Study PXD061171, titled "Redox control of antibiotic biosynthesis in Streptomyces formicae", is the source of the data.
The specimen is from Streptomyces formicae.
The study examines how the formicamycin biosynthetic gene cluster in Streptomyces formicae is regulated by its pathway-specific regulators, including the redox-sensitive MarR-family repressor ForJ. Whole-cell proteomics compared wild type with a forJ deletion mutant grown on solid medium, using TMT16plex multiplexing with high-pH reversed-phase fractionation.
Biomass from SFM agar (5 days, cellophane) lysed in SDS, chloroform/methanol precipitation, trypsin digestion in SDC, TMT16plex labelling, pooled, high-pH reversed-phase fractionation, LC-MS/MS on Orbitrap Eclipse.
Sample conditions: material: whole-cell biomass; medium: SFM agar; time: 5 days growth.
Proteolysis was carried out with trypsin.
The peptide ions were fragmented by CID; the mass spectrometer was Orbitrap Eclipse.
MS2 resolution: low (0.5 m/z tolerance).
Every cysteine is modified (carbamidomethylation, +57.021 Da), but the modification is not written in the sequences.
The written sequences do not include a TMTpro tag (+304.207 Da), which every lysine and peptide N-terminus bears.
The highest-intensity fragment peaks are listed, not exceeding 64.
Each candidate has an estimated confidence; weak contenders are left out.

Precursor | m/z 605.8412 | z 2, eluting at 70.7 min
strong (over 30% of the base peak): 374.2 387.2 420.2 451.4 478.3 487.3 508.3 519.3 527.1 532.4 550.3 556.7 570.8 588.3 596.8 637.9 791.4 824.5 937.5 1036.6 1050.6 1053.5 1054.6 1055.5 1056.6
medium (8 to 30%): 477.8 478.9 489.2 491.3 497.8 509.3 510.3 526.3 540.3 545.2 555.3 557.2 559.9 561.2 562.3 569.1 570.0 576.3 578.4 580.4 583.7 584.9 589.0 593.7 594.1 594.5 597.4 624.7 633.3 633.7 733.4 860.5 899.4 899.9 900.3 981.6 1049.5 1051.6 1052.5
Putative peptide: DAFGELVR - 95%
Formula: C48[13C]7H88N12[15N]2O16 | Calculated mass: 1209.6678 Da | Precursor mass error: +0.0 ppm | Backbone bonds with an ion: 5 of 7 | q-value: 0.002 | Protein match: RNA polymerase sigma-70 factor (KY5_4051, A0A291QBI9) | Residues: 24-31 | Order not fixed by the main ion series: F3-E5
Fragment ions: 387.2 = y3 | 420.2 = b1 | 491.3 = b2 | 555.3 = y5-H2O | 596.8 = precursor-H2O^2 | 791.4 = y7 | 824.5 = b5 | 937.5 = b6 | 1036.6 = b7